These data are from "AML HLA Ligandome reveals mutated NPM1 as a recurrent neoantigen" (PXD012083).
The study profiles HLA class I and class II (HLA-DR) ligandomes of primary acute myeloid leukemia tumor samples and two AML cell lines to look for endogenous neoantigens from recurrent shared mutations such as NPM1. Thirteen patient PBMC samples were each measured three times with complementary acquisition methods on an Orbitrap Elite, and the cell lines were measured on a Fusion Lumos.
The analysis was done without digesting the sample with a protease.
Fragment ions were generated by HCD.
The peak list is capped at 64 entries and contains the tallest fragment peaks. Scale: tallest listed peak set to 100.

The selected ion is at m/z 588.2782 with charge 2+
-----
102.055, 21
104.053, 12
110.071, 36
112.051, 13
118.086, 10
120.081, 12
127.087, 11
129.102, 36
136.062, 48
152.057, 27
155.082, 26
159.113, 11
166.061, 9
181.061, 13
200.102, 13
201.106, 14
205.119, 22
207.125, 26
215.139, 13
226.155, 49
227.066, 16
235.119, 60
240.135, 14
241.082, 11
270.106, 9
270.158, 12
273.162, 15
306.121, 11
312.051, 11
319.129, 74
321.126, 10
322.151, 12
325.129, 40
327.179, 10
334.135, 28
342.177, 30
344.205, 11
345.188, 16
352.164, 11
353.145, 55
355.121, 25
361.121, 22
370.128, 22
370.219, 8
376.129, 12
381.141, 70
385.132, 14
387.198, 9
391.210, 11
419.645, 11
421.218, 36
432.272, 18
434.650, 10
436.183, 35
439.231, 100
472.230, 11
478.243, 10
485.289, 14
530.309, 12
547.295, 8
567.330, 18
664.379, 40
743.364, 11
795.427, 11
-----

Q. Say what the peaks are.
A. 118.086 = y1+ +V | 205.119 = y2+ +S | 342.177 = y3+ +H | 439.231 = y4+ +P | 567.330 = y5+ +K | 664.379 = y6+ +P | 795.427 = y7+ +M | 227.066 = b2+ +(-17.03)-QD | 381.141 = b4+ +GP | 421.218 = y4-H2O+ | 353.145 = a4+ | 270.106 = internal-DGP | 322.151 = internal-PHS | 104.053 = imm. M | 110.071 = imm. H

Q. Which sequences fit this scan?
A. {"(-17.03)-QDGPMPKPHSV": "very strong, 99%"}

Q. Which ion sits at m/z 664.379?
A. The peak at m/z 664.379 is assigned to y6+, which represents the last 6 residues (PKPHSV), charge 1+.

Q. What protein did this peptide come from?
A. Vesicle-associated membrane protein-associated protein A (VAPA, Q9P0L0), residues 155 to 165.

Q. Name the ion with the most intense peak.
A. The peak at m/z 439.231 is assigned to y4+, which represents the last 4 residues (PHSV), charge 1+.